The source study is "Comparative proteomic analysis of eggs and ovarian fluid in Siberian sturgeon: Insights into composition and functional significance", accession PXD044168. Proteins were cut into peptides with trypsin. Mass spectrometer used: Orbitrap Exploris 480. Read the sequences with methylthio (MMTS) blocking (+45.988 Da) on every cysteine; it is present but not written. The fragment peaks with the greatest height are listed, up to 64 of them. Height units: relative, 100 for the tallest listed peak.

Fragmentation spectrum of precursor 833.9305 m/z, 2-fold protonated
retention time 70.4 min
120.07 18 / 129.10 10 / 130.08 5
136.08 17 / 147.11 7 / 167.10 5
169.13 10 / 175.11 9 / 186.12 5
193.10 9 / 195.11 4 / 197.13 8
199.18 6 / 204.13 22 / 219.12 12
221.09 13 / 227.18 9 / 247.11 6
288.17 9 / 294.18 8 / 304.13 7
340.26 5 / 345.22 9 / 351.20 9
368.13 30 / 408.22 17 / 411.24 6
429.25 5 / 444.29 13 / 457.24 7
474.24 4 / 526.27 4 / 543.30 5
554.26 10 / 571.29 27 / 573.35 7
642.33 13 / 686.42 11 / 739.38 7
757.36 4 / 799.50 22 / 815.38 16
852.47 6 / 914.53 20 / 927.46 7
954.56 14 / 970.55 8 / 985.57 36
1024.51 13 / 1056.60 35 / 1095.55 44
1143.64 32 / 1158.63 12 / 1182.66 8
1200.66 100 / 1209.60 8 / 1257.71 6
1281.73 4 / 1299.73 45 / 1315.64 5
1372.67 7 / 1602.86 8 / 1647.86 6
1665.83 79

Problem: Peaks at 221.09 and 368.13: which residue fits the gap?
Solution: Delta = 147.04; match: methionine (M) with oxidation (residue mass 147.04).

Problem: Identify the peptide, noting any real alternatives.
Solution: {"GYM[Oxidation]VGSAADLLEVGLR": "99%"}

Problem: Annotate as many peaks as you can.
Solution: 136.08 -> imm Y, 193.10 -> a2, 199.18 -> int. LL-CO, 219.12 -> int. M[Oxidation]V-CO, 221.09 -> b2, 227.18 -> int. LL, 247.11 -> int. M[Oxidation]V, 304.13 -> b3-CH4SO, 345.22 -> y3, 368.13 -> b3, 686.42 -> y6, 799.50 -> y7, 914.53 -> y8, 985.57 -> y9, 1056.60 -> y10, 1143.64 -> y11, 1182.66 -> y12-H2O, 1200.66 -> y12, 1299.73 -> y13, 1315.64 -> b14-CH4SO

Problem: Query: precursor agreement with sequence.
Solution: A theoretical m/z of 833.9271 puts the error at +4.1 ppm.

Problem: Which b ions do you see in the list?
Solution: b2 and b3.

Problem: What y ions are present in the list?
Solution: y3, y6, y7, y8, y9, y10, y11, y12 and y13.